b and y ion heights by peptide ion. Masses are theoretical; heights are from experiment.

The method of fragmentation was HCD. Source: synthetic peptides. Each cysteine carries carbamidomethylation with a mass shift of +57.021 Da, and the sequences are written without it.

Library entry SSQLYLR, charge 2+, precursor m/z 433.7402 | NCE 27
175.07=270 [b_2], 175.12=240 [y_1], 288.20=230 [y_2],
303.13=110 [b_3], 346.71=40 [y_5^2], 390.22=40 [y_6^2],
416.21=120 [b_4], 451.27=790 [y_3], 564.35=1000 [y_4],
692.41=590 [y_5], 779.44=60 [y_6]

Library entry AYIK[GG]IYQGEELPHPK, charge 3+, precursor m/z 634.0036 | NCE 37
147.11=220 [y_1], 244.17=1000 [y_2], 348.19=170 [b_3],
381.22=260 [y_3], 478.28=950 [y_4], 590.33=100 [b_4],
591.36=210 [y_5], 703.41=90 [b_5], 720.40=270 [y_6],
760.39=80 [b_12^2], 849.45=130 [y_7], 906.47=770 [y_8],
1034.53=130 [y_9], 1197.59=360 [y_10], 1310.67=190 [y_11]

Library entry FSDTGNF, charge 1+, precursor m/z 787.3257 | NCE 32
166.09=240 [y_1], 235.11=800 [b_2], 280.13=520 [y_2],
337.15=370 [y_3], 350.13=1000 [b_3], 438.20=220 [y_4],
451.18=580 [b_4], 508.20=540 [b_5], 553.23=170 [y_5],
622.25=470 [b_6]

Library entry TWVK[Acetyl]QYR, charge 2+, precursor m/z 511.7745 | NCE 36
175.12=100 [y_1], 288.13=290 [b_2], 318.68=10 [y_4^2],
338.18=60 [y_2], 368.21=10 [y_5^2], 387.20=10 [b_3],
466.24=130 [y_3], 636.35=510 [y_4], 735.41=1000 [y_5],
921.49=50 [y_6]

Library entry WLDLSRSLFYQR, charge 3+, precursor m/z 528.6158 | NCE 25
300.17=70 [b_2], 307.16=10 [y_4^2], 415.20=10 [b_3],
466.24=30 [y_3], 528.28=30 [b_4], 528.78=140 [y_8^2],
585.32=130 [y_9^2], 613.31=60 [y_4], 642.84=1000 [y_10^2],
699.38=430 [y_11^2]